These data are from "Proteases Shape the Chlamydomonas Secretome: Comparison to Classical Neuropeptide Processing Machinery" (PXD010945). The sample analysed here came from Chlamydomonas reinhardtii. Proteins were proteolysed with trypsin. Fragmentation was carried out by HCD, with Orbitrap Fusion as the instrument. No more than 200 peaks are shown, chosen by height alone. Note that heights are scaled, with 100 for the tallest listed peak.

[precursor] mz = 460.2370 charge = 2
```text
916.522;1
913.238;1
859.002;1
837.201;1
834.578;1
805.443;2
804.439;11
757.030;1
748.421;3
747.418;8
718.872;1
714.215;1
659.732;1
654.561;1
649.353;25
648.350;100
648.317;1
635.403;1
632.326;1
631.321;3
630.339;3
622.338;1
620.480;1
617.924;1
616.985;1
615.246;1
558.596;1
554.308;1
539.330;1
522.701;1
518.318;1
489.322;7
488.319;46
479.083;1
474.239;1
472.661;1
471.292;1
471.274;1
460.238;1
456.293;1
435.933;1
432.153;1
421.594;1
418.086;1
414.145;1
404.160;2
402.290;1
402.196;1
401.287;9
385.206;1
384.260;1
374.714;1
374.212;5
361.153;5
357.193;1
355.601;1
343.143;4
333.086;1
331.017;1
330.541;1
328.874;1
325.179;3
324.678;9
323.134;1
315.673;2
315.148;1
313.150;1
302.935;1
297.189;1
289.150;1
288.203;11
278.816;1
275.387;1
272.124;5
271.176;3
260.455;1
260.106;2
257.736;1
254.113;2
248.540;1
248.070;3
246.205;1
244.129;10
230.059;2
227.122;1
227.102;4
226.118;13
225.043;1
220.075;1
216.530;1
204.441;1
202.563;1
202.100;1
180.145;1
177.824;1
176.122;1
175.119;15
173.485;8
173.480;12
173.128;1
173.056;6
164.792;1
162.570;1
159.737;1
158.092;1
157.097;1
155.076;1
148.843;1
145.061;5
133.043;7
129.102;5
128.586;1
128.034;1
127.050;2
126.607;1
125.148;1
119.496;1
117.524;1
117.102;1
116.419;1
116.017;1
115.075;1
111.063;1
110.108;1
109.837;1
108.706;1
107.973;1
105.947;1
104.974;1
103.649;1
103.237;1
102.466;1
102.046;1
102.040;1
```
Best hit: N[Deamidated]GVC[Carbamidomethyl]SLLR
Conf.: 0.99
Close rivals: none
Mods: deamidation on N1 and carbamidomethylation on C4
Error: +0.2 ppm
Backbone bonds with an ion: 7 of 7
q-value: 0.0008
Protein: Uncharacterized protein (CHLRE_01g061077v5, A8JCS8)
Protein positions: 190-197
Neutral mass: 918.459 Da
Order not fixed by the main ion series: none
Peak identities: 175.119 y1, 288.203 y2, 401.287 y3, 488.319 y4, 648.350 y5, 324.678 y5^2+, 747.418 y6, 374.212 y6^2+, 804.439 y7, 173.056 b2, 272.124 b3, 432.153 b4, 158.092 y1-17, 271.176 y2-17, 384.260 y3-17, 471.292 y4-17, 630.339 y5-18, 631.321 y5-17, 315.673 y5-18^2+, 254.113 b3-18, 414.145 b4-18, 615.246 b6-17, 145.061 a2, 244.129 a3, 404.160 a4, 460.238 prec^2+, 129.102 int. GV-28, 157.097 int. GV, 220.075 int. C[Carbamidomethyl]S-28, 230.059 int. C[Carbamidomethyl]S-18, 248.070 int. C[Carbamidomethyl]S, 260.106 int. VC[Carbamidomethyl], 343.143 int. C[Carbamidomethyl]SL-18, 361.153 int. C[Carbamidomethyl]SL, 474.239 int. C[Carbamidomethyl]SLL, 133.043 immonium C(cam), 176.122 y1 iso1, 325.179 y5^2+ iso1, 374.714 y6^2+ iso1, 402.290 y3 iso1, 489.322 y4 iso1, 632.326 y5-17 iso1, 649.353 y5 iso1, 748.421 y6 iso1, 805.443 y7 iso1